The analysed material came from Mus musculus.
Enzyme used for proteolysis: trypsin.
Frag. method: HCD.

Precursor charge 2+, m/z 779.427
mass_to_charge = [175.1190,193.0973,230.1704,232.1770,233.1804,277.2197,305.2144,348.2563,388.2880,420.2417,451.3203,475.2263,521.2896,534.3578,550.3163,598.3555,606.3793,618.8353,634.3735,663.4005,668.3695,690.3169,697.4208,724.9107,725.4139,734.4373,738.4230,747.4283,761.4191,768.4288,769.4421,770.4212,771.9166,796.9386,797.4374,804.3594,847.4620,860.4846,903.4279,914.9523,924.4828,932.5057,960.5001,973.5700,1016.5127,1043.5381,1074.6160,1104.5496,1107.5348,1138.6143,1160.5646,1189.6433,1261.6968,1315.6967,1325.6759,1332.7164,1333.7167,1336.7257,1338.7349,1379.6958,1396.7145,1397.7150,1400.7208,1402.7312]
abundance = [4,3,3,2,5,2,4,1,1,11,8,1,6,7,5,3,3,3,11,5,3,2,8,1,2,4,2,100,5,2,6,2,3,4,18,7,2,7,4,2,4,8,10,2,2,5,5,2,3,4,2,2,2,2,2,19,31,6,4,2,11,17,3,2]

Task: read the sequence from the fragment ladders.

For the precursor at m/z 779.427 in charge state 2+, the neutral mass is 1556.839 Da.

Start at 19.018 (water plus a proton) and follow the y series from the C-terminus:
y1 451.3203: +432.3025 = K(+304.21)
y2 598.3555: +147.0352 = M(+15.99)
y3 761.4191: +163.0636 = Y
y4 924.4828: +163.0637 = Y
y6 1138.6143: +214.1315 = perhaps L/I + T (order unknown)
Remaining mass between the last y ion and MH+: 419.23 = D with the terminal +304.21

b ions, from the N-terminus, starting at a proton (1.007):
b1 420.2417: +419.2344 = D with the terminal +304.21
b2 521.2896: +101.0479 = T
b3 634.3735: +113.0839 = L/I
b4 797.4374: +163.0639 = Y
b5 960.5001: +163.0627 = Y
b6 1107.5348: +147.0347 = M(+15.99)
The whole peptide (MH+ - H2O) lies 432.30 above the last b ion, matching K(+304.21)

The matching peptide is [TMTpro]-DTLYYM[Oxidation]K[TMTpro]; 1556.841 Da is its calculated mass. The mass differences alone cannot distinguish L from I.

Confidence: confident, 99%
Fragment annotation:
747.4283,prec-64^2
797.4374,b4
634.3735,b3
420.2417,b1
960.5001,b5
697.4208,y3-64
451.3203,y1
932.5057,a5
534.3578,y2-64
860.4846,y4-64
521.2896,b2
769.4421,a4
1074.6160,y6-64
1043.5381,b6-64
761.4191,y3
305.2144,whole tag
924.4828,y4
1138.6143,y6
598.3555,y2
606.3793,a3
1107.5348,b6
770.4212,prec-18^2
973.5700,y5-64